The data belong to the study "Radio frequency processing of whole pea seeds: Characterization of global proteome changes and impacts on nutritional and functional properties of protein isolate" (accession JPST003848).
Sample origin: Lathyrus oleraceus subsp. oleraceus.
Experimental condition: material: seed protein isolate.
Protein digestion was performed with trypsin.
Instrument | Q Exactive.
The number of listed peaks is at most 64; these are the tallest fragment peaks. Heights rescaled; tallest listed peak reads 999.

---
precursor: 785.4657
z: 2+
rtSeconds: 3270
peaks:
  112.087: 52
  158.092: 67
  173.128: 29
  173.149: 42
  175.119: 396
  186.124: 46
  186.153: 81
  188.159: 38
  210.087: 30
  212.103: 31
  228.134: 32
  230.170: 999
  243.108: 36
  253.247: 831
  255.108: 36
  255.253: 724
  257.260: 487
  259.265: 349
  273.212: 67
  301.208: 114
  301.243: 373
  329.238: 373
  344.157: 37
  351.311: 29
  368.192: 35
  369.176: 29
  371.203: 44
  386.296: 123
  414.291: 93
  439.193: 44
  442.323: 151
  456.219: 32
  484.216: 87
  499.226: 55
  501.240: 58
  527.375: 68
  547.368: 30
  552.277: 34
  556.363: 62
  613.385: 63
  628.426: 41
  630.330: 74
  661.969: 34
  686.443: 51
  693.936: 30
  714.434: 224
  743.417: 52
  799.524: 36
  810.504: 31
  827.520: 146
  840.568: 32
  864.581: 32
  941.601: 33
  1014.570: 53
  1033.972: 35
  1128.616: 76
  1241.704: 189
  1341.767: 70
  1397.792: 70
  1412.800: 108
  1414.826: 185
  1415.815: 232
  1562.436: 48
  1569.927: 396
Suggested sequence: (tmt)-VLNGTLLGGQNVR
Probability correct: 99%
Error: -2.1 ppm
Intensity explained: 46%
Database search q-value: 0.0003
Observed mass: 1568.917 Da
Residues whose order the peaks leave open: G8-V12
Fragment annotation:
112.087 → imm. R-NH3
158.092 → y1-NH3
175.119 → y1
228.134 → int LGG
230.170 → whole tag
243.108 → int GGQ
301.243 → a1
329.238 → b1
371.203 → y3-NH3
442.323 → b2
556.363 → b3
613.385 → b4
630.330 → y6
686.443 → a5
714.434 → b5
743.417 → y7
799.524 → a6
827.520 → b6
1014.570 → y10
1128.616 → y11
1241.704 → y12
1569.927 → prec